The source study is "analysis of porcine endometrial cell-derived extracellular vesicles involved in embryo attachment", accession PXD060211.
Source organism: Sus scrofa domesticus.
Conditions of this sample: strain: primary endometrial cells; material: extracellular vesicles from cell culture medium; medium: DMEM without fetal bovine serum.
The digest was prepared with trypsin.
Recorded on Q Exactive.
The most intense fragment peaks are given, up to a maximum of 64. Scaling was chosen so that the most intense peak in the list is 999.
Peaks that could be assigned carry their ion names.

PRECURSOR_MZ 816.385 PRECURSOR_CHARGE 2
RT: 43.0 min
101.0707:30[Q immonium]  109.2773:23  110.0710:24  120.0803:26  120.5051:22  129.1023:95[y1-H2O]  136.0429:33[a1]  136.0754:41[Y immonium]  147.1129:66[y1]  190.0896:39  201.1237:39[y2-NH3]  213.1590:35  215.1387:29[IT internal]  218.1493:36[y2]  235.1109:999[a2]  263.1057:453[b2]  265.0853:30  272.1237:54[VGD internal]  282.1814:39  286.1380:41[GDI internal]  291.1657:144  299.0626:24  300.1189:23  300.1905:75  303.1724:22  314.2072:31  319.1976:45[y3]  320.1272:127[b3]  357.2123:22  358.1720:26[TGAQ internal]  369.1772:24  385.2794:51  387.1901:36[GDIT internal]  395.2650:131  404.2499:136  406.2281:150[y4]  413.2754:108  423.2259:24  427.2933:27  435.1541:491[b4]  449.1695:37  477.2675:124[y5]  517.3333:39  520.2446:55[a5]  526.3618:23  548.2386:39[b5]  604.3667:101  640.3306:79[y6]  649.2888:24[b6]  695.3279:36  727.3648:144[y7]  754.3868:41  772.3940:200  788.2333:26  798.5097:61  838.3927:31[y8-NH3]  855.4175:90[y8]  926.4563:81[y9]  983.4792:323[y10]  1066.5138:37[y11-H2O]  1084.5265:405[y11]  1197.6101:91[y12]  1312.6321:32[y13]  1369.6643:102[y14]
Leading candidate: M(diox)VGDITGAQSYASTAK
Confidence: 85%
Mods: dioxidation on M1 | Monoisotopic mass: 1630.7509 Da | Intensity explained: 73% | Backbone bonds with an ion: 14 of 15